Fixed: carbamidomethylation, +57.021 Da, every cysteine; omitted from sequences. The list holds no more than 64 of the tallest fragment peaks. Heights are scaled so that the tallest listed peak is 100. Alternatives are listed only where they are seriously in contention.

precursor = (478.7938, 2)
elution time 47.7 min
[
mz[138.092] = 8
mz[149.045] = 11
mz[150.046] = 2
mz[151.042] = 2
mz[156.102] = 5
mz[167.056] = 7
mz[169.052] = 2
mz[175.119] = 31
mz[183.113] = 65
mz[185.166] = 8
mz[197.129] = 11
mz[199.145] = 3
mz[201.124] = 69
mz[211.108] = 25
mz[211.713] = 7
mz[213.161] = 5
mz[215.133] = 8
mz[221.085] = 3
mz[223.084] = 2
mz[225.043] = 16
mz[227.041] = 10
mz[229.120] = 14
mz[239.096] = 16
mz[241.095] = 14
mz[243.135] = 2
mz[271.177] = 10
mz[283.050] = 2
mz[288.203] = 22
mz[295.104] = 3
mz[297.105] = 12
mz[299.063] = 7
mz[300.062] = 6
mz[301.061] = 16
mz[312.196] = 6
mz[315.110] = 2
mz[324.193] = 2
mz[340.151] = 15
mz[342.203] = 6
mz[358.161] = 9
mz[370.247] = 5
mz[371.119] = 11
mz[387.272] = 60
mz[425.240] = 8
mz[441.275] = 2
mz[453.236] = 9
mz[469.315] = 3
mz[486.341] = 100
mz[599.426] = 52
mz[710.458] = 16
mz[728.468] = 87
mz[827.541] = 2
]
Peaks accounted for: y1 175.119, int IV-28 185.166, int VV 199.145, a2 201.124, b2-18 211.108, int IV 213.161, b2 229.120, int EI 243.135, y2-17 271.177, y2 288.203, int VEI-18 324.193, b3-18 340.151, int VEI 342.203, b3 358.161, y3-17 370.247, y3 387.272, int VEIV 441.275, b4-18 453.236, y4-17 469.315, y4 486.341, y5 599.426, y6-18 710.458, y6 728.468, y7 827.541
Shortlist:
1. EVEIVVIR	confident
PTMs: none
Precursor mass error: +2.9 ppm
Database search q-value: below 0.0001
Source protein: Probable periplasmic serine endoprotease DegP-like (BruAb1_1389, Q57CB4)
Taxon: Brucella abortus
Neutral mass: 955.573 Da

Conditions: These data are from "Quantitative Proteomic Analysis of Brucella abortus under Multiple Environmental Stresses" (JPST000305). The biological material was derived from Brucella abortus. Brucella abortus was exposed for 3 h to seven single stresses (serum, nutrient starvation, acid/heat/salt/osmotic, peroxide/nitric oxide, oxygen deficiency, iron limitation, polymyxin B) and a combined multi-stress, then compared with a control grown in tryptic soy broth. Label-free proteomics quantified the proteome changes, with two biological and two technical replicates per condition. Sample conditions: strain: 104-M; material: cells. Cleaved with trypsin. Spectra from Q Exactive.